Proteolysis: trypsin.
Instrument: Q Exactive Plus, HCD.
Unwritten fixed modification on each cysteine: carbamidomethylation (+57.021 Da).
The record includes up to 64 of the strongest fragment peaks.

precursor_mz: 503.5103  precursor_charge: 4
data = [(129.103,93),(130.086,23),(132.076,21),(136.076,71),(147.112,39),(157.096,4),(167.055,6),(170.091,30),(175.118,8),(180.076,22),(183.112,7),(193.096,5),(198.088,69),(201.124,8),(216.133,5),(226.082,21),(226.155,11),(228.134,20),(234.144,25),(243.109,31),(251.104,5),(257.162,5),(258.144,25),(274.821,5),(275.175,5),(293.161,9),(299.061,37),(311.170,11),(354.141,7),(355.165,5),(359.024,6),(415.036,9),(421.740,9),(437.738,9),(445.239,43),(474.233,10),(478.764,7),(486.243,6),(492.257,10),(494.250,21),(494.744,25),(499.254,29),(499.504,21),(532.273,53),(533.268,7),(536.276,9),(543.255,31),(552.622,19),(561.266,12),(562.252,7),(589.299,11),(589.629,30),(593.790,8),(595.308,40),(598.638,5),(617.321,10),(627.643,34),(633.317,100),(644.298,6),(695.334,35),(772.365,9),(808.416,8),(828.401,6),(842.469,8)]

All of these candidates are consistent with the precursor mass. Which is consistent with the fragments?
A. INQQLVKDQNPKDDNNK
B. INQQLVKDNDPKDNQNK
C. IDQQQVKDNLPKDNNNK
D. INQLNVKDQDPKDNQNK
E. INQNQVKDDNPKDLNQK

Selected: E, INQNQVKDDNPKDLNQK.

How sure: near certain, 99%
Annotated peaks: 147.112 y1+, 275.175 y2+, 617.321 y5+, 842.469 y7+, 421.740 y7++, 478.764 y8++, 536.276 y9++, 593.790 y10++, 552.622 y14+++, 595.308 y15+++, 633.317 y16+++, 228.134 b2+, 129.103 y1-H2O+, 130.086 y1-NH3+, 257.162 y2-H2O+, 258.144 y2-NH3+, 808.416 b7-NH3+, 499.254 precursor-NH3++++, 499.504 precursor-NH3++++ 13C